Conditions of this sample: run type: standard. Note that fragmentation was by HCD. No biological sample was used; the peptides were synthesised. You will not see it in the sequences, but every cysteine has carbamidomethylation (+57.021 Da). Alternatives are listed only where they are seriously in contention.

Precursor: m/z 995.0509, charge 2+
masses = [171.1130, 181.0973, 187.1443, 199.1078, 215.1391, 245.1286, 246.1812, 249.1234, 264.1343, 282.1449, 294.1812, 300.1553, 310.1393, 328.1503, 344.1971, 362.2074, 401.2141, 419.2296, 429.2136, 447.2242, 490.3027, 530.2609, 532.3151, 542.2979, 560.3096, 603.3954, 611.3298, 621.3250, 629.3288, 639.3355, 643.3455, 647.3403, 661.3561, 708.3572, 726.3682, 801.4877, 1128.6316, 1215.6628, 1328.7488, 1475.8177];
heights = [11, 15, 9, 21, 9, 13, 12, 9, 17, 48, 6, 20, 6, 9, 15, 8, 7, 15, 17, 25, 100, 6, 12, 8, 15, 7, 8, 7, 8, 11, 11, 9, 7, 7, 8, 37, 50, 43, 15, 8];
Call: ITPTTFLSPTEPTLPFVK - 0.99
Mods: none
Formula: C95H149N19O27
Mass error: +0.1 ppm
Cleavages seen: 8 of 17
Measured neutral mass: 1988.087 Da
Fragment annotation: {"y2 +VK": 246.1812, "y4 +PF": 490.3027, "y7 +PTL": 801.4877, "y10 +PTE": 1128.6316, "y11 +S": 1215.6628, "y12 +L": 1328.7488, "y13 +F": 1475.8177, "b2 +IT": 215.1391, "b6": 661.3561, "b3-18": 294.1812, "b6-18": 643.3455, "a2": 187.1443, "int. TP-28": 171.1130, "int. TP-18": 181.0973, "int. TP": 199.1078, "int. PF": 245.1286, "int. TF": 249.1234, "int. TPT-18": 282.1449, "int. TPT": 300.1553, "int. PTE-18": 310.1393, "int. PTE": 328.1503, "int. PFV": 344.1971, "int. TFL": 362.2074, "int. PTTF": 447.2242, "int. PTTFL": 560.3096, "int. PTEPTL": 639.3355, "int. PTTFLS": 647.3403}